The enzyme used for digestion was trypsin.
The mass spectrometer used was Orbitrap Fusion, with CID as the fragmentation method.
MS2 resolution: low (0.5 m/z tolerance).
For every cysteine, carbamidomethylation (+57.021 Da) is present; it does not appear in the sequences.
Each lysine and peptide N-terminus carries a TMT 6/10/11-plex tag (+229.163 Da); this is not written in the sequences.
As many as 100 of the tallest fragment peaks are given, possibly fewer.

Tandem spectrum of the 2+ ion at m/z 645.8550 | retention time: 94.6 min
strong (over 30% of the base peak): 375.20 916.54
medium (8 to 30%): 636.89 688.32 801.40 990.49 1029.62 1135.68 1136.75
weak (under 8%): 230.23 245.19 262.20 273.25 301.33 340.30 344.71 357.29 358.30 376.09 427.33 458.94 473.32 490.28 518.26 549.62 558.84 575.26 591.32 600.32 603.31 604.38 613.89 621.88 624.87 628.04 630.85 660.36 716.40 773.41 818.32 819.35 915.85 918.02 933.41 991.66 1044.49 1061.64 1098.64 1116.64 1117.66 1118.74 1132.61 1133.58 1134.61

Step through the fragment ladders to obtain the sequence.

The precursor at m/z 645.8550 with charge 2+ has a neutral mass of 1289.695 Da.

y ladder as read from the C-terminus, with water plus a proton (19.018) as the base:
y2 262.20: +243.18 = possibly D + Q, or E + N, or G + W, or R + S (order not shown)
y3 375.20: +113.00 = L/I
y ion 933.41: +558.21 = an open gap
y ion 990.49: +57.08 = G
From the last y ion to the whole peptide (MH+): 300.21 = A with the terminal +229.16

The b ladder begins at 1.007 (a proton) and is read from the N-terminus:
b1 301.33: +300.32 = A with the terminal +229.16
b3 518.26: +216.93 = possibly C(+57.02) + G (order not shown)
b4 575.26: +57.00 = G
b5 688.32: +113.06 = L/I
b6 801.40: +113.08 = L/I
b7 916.54: +115.14 = D
b8 1029.62: +113.08 = L/I
b9 1116.64: +87.02 = S
Whole peptide (MH+, less water) minus the last b ion: 156.05 = R

The complement of y 933.41 lies 159.96 from b 518.26: C(+57.02)

The spectrum is assigned to AGCGLLDLSR, calculated mass 1289.696 Da. Telling L from I takes more than these masses.

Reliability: very high
Interpreted peaks:
ion	m/z
y2-NH3	245.19
y2	262.20
a1	273.25
b1	301.33
b2-H2O	340.30
y3-H2O	357.29
y3	375.20
y3 M+1	376.09
y4-NH3	473.32
b3	518.26
b4	575.26
precursor-H2O(2+)	636.89
a5	660.36
b5	688.32
b6	801.40
b7	916.54
y8	933.41
y9	990.49
y9 M+1	991.66
b8	1029.62
b9-H2O	1098.64
b9	1116.64
b9 M+1	1117.66